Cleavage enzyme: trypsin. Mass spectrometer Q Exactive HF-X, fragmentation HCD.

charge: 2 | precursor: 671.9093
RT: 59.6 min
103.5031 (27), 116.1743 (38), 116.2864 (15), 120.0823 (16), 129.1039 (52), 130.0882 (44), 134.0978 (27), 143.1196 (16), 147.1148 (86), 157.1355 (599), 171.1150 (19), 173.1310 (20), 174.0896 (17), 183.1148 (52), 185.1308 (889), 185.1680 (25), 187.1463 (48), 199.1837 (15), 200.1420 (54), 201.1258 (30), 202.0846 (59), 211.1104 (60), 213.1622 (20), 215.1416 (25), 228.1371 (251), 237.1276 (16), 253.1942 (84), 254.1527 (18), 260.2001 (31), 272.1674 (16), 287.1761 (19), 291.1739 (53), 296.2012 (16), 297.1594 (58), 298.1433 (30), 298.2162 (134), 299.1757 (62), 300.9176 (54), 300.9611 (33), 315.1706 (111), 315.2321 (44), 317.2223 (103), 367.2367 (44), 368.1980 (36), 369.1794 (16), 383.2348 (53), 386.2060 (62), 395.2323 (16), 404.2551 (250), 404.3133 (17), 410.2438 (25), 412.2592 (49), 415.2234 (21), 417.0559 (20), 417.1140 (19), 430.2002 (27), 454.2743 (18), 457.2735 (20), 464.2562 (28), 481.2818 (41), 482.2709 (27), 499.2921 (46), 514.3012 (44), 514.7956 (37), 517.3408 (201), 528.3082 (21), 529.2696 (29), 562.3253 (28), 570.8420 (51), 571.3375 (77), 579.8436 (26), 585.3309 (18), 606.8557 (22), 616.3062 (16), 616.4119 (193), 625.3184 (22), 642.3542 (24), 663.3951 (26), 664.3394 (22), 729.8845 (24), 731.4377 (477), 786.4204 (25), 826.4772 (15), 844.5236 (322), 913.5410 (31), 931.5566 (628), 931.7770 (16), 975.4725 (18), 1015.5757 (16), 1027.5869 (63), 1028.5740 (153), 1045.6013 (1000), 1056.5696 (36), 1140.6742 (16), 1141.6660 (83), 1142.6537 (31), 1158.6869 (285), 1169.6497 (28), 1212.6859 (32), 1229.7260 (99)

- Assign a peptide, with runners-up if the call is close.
  #1 LAINSLDVLSGLK: 99%

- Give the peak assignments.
  y10+ 1045.6013
b2+ 185.1308
y9+ 931.5566
a2+ 157.1355
y7+ 731.4377
y8+ 844.5236
y11+ 1158.6869
internal IN 228.1371
y4+ 404.2551
y5+ 517.3408
y6+ 616.4119
y10-NH3+ 1028.5740
b3+ 298.2162
internal INS 315.1706
y3+ 317.2223
y12+ 1229.7260
y1+ 147.1148
y11-NH3+ 1141.6660
y11-NH3++ 571.3375
y10-H2O+ 1027.5869
internal AINS 386.2060
internal AIN 299.1757
internal NS 202.0846
internal INS-H2O 297.1594
internal IN-CO 200.1420
internal SL-H2O 183.1148
y1-H2O+ 129.1039
y11-H2O++ 570.8420
b4+ 412.2592
b5+ 499.2921
y10-H2O++ 514.3012
y1-NH3+ 130.0882
b5-H2O+ 481.2818
y10-NH3++ 514.7956
y9-H2O+ 913.5410
y2+ 260.2001
internal SL 201.1258
b5-NH3+ 482.2709
internal NSLD 430.2002
y11++ 579.8436
prec-NH3++ 663.3951
internal VL-CO 185.1680
y12-NH3++ 606.8557
internal SLDV 415.2234
internal VL 213.1622
internal SL-CO 173.1310
y9-H2O++ 457.2735
internal GL 171.1150
internal NS-CO 174.0896
internal GL-CO 143.1196
b4-NH3+ 395.2323
y11-H2O+ 1140.6742
b8+ 826.4772